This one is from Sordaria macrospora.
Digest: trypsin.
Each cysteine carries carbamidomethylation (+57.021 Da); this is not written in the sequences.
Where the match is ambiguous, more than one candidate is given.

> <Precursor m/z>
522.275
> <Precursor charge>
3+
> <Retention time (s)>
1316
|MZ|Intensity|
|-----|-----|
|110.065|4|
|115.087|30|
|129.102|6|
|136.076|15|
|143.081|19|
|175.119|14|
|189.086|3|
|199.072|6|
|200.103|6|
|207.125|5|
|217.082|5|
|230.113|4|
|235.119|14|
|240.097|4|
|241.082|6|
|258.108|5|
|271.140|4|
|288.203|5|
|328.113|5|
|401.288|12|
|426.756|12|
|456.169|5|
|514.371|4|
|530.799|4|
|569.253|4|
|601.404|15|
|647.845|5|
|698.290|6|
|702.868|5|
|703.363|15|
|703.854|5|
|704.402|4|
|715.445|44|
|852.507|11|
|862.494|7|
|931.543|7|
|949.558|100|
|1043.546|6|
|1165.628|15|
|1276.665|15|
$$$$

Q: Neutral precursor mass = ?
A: Result 1563.803 Da; calc: (m/z − 1.00728) × 3.

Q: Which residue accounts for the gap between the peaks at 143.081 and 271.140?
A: The residue mass of glutamine (Q) is 128.059, which matches the gap of 128.059.

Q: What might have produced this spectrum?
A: AAQESEPHNSILIR (confidence 0.99)

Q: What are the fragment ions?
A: 949.558 (y8+) | 715.445 (y6+) | 115.087 (a2+) | 143.081 (b2+) | 1165.628 (y10+) | 601.404 (y5+) | 703.363 (y12-NH3++) | 1276.665 (y11-H2O+) | 235.119 (int PH) | 175.119 (y1+) | 401.288 (y3+) | 426.756 (y7++) | 852.507 (y7+) | 931.543 (y8-H2O+) | 200.103 (int AQ) | 199.072 (int ES-H2O) | 288.203 (y2+) | 702.868 (y12-H2O++) | 217.082 (int ES) | 258.108 (int QE) | 647.845 (y11++) | 207.125 (int PH-CO) | 271.140 (b3+) | 240.097 (int QE-H2O) | 530.799 (y9-H2O++) | 514.371 (y4+) | 230.113 (int QE-CO) | 189.086 (int ES-CO)

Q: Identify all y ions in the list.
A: y1, y2, y3, y4, y5, y6, y7, y8, y10 and y11.

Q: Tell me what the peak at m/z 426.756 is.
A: The ion observed at m/z 426.756 is y7++. It represents the last 7 residues (HNSILIR), charge 2+.